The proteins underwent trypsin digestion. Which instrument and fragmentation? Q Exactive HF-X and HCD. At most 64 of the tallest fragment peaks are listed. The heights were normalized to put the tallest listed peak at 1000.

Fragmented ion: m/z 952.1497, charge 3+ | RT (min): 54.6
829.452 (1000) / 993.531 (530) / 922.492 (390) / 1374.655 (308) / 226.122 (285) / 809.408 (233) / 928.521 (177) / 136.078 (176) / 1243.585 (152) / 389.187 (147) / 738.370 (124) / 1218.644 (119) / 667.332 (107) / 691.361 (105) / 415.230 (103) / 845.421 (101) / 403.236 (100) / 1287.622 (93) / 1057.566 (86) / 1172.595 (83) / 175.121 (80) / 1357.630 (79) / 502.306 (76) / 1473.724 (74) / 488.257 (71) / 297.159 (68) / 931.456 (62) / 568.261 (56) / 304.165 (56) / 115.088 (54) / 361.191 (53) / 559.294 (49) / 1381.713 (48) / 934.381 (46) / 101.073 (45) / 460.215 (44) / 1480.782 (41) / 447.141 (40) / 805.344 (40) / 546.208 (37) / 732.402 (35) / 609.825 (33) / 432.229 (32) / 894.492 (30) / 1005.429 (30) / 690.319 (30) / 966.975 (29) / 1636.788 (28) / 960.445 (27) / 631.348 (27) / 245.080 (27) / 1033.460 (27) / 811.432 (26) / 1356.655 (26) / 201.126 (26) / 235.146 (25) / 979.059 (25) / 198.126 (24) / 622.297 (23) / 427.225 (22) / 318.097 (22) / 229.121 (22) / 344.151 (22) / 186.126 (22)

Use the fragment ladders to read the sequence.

Given a precursor m/z of 952.1497 and a charge of 3+, the neutral mass equals 2853.427 Da.

y series read C-terminus first; origin at water plus a proton (19.018):
y1 175.121: +156.103 = R
y2 304.165: +129.044 = E
y3 403.236: +99.071 = V
y4 502.306: +99.070 = V
y5 631.348: +129.042 = E
y6 732.402: +101.054 = T
y7 829.452: +97.050 = P
y8 928.521: +99.069 = V
y9 1057.566: +129.045 = E
y10 1172.595: +115.029 = D
y11 1287.622: +115.027 = D
y12 1374.655: +87.033 = S
y13 1473.724: +99.069 = V
y14 1636.788: +163.064 = Y
The last y ion falls 1217.65 short of MH+, which corresponds to an unassigned stretch

b ions: N-terminus first, starting mass one proton (1.007):
b2 229.121: +228.114 = a gap that fits D + L/I, or E + V (order open)
b(n) 568.261: +339.140 = an unassigned stretch
b(n) 667.332: +99.071 = V
b(n) 738.370: +71.038 = A
b(n) 809.408: +71.038 = A
b(n) 922.492: +113.084 = L/I
b(n) 993.531: +71.039 = A
b(n) 1218.644: +225.113 = a gap that fits P + Q (order open)
b(n) 1381.713: +163.069 = Y
b(n) 1480.782: +99.069 = V

These steps get as far as <gap 228.114><gap 339.140>VAALA<gap 225.113>YVSDDEVPTEVVER, leaving the gaps open. L = Leu or Ile.

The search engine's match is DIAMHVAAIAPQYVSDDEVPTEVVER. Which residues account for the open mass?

Gap 228.114 -> DI (228.111)
Gap 339.140 -> AMH (339.137)
Gap 225.113 -> PQ (225.111)
Its calculated mass is 2853.385 Da, and the precursor gives 2853.427.

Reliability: secure, 99%
Ions assigned:
ion	m/z
y7	829.452
b10	993.531
b9	922.492
y12	1374.655
PQ internal	226.122
b8	809.408
y8	928.521
imm(Y)	136.078
PQY internal	389.187
b7	738.370
b12	1218.644
b6	667.332
b13++	691.361
y7++	415.230
y3	403.236
y11	1287.622
y9	1057.566
y10	1172.595
y1	175.121
y12-NH3	1357.630
y4	502.306
y13	1473.724
PQYV internal	488.257
APQ internal	297.159
y16++	931.456
b5	568.261
y2	304.165
b13	1381.713
imm(Q)	101.073
b14	1480.782
SDDE internal	447.141
y6	732.402
b12++	609.825
a9	894.492
PQYVSD internal	690.319
y17++	966.975
y14	1636.788
y5	631.348
DE internal	245.080
y12-H2O	1356.655
a2	201.126
PQ-CO internal	198.126
EVPT internal	427.225
SDD internal	318.097
b2	229.121
DEV internal	344.151